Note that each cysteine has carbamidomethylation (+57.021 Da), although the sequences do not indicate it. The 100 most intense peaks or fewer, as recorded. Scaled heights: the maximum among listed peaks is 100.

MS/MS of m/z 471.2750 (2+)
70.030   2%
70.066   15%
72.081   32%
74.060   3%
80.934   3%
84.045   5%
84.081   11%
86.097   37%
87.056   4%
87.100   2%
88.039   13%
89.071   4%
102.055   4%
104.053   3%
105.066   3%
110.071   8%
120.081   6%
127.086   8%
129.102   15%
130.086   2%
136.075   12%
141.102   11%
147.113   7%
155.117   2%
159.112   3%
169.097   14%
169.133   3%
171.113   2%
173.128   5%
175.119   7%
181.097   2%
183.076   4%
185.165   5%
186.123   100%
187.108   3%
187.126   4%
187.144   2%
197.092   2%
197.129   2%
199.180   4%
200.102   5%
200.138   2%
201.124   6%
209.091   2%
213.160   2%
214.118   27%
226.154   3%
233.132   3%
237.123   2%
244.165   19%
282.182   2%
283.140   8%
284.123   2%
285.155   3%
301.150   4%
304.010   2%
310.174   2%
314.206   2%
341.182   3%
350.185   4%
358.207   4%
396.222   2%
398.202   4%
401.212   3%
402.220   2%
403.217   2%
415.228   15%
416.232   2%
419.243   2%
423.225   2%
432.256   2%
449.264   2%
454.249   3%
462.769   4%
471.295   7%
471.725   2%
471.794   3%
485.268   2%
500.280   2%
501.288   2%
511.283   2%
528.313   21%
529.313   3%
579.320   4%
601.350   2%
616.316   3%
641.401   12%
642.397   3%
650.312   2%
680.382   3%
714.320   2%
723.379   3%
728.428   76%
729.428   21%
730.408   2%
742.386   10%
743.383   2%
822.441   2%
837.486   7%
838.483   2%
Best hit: NVSILGNPK - confident
Chemical formula: C41H72N12O13; Precursor error: +1.3 ppm; Explained intensity: 69%; Precursor neutral mass: 940.535 Da
Fragment matches: 70.07 (imm P), 72.08 (imm V), 84.08 (imm K-NH3), 86.10 (imm L/I), 87.06 (a1), 87.10 (imm L/I isotope), 129.10 (y1-H2O), 130.09 (y1-NH3), 147.11 (y1), 159.11 (internal-VS-CO), 169.10 (internal-VS-H2O), 171.11 (internal-LG), 173.13 (internal-SI-CO), 186.12 (a2), 187.11 (internal-VS), 187.13 (a2 isotope), 197.09 (b2-NH3), 201.12 (internal-SI), 214.12 (b2), 226.15 (y2-H2O), 244.17 (y2), 283.14 (b3-H2O), 284.12 (b3-NH3), 285.16 (internal-LGN), 301.15 (b3), 314.21 (internal-SIL), 341.18 (y3-NH3), 358.21 (y3), 396.22 (b4-H2O), 398.20 (y4-NH3), 415.23 (y4), 416.23 (y4 isotope), 511.28 (y5-NH3), 528.31 (y5), 529.31 (y5 isotope), 641.40 (y6), 728.43 (y7), 729.43 (y7 isotope)

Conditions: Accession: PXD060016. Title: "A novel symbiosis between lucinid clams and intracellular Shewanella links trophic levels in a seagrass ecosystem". The sample was digested using trypsin. Precursors were fragmented using HCD; instrument: Q Exactive HF.